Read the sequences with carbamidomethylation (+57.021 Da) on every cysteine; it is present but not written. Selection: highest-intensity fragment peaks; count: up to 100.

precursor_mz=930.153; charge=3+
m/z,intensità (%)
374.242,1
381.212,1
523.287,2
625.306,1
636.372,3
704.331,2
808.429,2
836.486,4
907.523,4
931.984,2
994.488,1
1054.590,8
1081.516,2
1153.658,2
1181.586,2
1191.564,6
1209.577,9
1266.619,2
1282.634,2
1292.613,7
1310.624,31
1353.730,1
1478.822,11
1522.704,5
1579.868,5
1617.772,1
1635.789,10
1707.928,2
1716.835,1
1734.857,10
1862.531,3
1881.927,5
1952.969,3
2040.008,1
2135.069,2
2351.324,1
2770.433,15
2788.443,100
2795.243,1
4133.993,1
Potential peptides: {"RGIHCAIDASQTPDIVFASILAAFSK": "firm"}
Monoisotopic mass: 2787.4378 Da | Explained intensity: 89% | Cleavages seen: 14 of 25 | Protein match: Adenylate kinase 2, mitochondrial (Ak2, Q9WTP6) | Protein positions: 204-229 | Order taken from the database: R1-I7, D8-A9, P13-D14, F24-K26
Assignments: y3+ (381.21), y5+ (523.29), y6+ (636.37), b7+ (808.43), y8+ (836.49), y9+ (907.52), b9+ (994.49), y10+ (1054.59), b10+ (1081.52), y11+ (1153.66), a11+ (1181.59), b11-H2O+ (1191.56), b11+ (1209.58), a12+ (1282.63), b12-H2O+ (1292.61), b12+ (1310.62), y14+ (1478.82), b14+ (1522.70), y15+ (1579.87), b15-H2O+ (1617.77), b15+ (1635.79), y16+ (1707.93), b16-H2O+ (1716.84), b16+ (1734.86), b17+ (1881.93), b18+ (1952.97), b19+ (2040.01), b20-H2O+ (2135.07), parent+ (2788.44)

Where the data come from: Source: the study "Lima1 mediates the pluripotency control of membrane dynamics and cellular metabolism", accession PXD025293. The sample was taken from Mus musculus. Sample conditions: treatment: proximity-dependent biotinylation of Lima1 interactors; extract: anti-biotin antibody enrichment of biotinylated peptides. Proteins were digested with trypsin. The data come from timsTOF Pro. Multiply charged fragments may be listed at their singly charged m/z, since the data were charge-deconvoluted.